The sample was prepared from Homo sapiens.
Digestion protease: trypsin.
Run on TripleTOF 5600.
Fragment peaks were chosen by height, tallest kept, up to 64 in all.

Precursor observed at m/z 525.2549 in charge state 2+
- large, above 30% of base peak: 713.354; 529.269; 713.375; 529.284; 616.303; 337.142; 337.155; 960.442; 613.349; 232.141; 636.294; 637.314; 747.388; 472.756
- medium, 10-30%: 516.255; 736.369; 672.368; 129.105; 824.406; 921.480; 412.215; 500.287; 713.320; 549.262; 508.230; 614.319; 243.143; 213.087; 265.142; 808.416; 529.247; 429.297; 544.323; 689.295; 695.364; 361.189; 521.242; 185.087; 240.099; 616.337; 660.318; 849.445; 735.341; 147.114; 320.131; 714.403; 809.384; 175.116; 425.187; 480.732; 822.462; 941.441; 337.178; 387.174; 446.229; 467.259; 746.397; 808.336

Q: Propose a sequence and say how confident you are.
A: [Gln->pyro-Glu]-QPQPSPAEGR [very strong]

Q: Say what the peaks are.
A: y1 = 175.116 | y2 = 232.141 | y5(2+) = 265.142 | b3 = 337.155 | y3 = 361.189 | parent-H2O(2+) = 516.255 | b5 = 521.242 | y5 = 529.269 | y6 = 616.303 | y7 = 713.354 | y8-NH3 = 824.406

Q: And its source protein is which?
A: Methionine--tRNA ligase, cytoplasmic (MARS1, P56192), residues 205 to 214.

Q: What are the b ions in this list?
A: b3 and b5.